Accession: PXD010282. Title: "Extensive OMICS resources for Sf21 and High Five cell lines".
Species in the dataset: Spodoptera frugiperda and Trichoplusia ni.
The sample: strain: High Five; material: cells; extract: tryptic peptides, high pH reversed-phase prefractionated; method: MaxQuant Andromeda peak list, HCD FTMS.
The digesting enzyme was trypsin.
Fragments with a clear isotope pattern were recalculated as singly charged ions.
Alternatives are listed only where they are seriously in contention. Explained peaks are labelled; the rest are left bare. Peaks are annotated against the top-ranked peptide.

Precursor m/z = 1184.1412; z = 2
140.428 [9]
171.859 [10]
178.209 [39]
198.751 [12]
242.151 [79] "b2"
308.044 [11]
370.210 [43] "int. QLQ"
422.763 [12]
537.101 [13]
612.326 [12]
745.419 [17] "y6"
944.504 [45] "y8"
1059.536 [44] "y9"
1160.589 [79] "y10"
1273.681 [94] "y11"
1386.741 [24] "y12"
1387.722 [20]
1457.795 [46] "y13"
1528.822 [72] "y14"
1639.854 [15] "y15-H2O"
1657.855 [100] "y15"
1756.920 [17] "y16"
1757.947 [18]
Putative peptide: LQLQQVEAALLTDAQNEELLK
Certainty: 98%
Backbone bonds with an ion: 11 of 20
Protein match: Survival of motor neuron-related-splicing factor 30 (LOC113496415, A0A7E5VTD4)
Residues the ladder does not order: L1-Q2, L3-Q5, A14-Q15, N16-K21